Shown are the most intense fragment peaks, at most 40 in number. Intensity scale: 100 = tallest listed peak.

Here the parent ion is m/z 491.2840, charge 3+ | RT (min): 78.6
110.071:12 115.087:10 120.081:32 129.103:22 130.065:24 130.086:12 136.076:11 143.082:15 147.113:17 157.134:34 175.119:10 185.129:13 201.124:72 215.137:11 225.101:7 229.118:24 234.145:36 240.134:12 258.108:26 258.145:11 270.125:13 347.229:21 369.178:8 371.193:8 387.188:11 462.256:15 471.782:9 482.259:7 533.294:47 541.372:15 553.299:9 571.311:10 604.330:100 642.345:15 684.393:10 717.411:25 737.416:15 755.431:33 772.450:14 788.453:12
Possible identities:
1. EKEILAAIAADLSK [0.90]
2. EKEIALAIAADLSK [0.10]
These differ by one swap of neighbours.
Modifications: none
Chemical formula: C65H114N16O22
Calculated monoisotopic mass: 1470.8294 Da
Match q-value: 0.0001
Neutral mass: 1470.830 Da
Order not shown by the fragments: E1-K2, I4-A6
What each peak is, taking the likeliest candidate:
115.087	internal AA-CO
129.103	y1-H2O
130.086	y1-NH3
143.082	internal AA
147.113	y1
157.134	internal LA-CO
185.129	internal LA
201.124	internal LS
229.118	internal DL
234.145	y2
240.134	b2-H2O
258.108	internal AAD
258.145	b2
347.229	y3
369.178	b3-H2O
371.193	internal IAAD
387.188	b3
462.256	y4
482.259	b4-H2O
533.294	y5
604.330	y6
684.393	b6
717.411	y7
737.416	b7-H2O
755.431	b7
788.453	y8

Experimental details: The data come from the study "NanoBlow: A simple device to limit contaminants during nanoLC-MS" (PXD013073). The sample was sourced from Mus musculus. Experimental condition: material: brain tryptic digest; dose: 100 ng peptide injected. The digestion used trypsin. Instrument: Q Exactive (fragmentation by HCD).